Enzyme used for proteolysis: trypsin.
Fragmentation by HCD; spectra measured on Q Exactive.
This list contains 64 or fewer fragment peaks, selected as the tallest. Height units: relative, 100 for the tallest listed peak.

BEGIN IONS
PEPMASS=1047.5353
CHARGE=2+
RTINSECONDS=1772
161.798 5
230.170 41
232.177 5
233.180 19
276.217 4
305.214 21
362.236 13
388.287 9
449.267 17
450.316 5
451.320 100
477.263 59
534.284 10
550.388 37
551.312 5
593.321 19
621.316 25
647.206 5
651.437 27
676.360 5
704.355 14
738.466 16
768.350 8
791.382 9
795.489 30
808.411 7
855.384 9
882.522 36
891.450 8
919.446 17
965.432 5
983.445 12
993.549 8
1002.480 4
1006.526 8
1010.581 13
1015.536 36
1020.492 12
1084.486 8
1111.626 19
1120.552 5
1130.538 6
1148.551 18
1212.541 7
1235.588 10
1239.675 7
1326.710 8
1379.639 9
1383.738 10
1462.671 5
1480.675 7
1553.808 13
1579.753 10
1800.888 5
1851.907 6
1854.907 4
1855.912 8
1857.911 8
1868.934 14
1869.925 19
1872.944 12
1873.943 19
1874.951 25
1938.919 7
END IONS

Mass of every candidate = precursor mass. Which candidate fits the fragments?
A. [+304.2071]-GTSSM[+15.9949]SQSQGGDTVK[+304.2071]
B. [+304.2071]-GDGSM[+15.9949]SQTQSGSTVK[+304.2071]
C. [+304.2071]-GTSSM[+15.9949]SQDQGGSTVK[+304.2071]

The answer is [+304.2071]-GDGSM[+15.9949]SQTQSGSTVK[+304.2071], option B. Matched b and y ions: 4 for A, 19 for B and 6 for C.

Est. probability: 99%
Marked peaks: 451.320 -> y1; 477.263 -> b2; 550.388 -> y2; 882.522 -> y6; 1015.536 -> p-CH4SO(2+); 795.489 -> y5; 651.437 -> y3; 621.316 -> b4; 305.214 -> cleaved tag; 593.321 -> a4; 1111.626 -> y8; 1148.551 -> b9-CH4SO; 449.267 -> a2; 919.446 -> b7-CH4SO; 738.466 -> y4; 704.355 -> b5-CH4SO; 1010.581 -> y7; 362.236 -> b1; 1553.808 -> y13-CH4SO; 983.445 -> b7; 1020.492 -> b8-CH4SO; 1579.753 -> b14-CH4SO; 534.284 -> b3; 1235.588 -> b10-CH4SO; 855.384 -> b6; 1379.639 -> b12-CH4SO; 791.382 -> b6-CH4SO; 1326.710 -> y10; 768.350 -> b5; 993.549 -> y7-NH3; 1084.486 -> b8; 1239.675 -> y9; 1212.541 -> b9; 1480.675 -> b13-CH4SO; 965.432 -> b7-H2O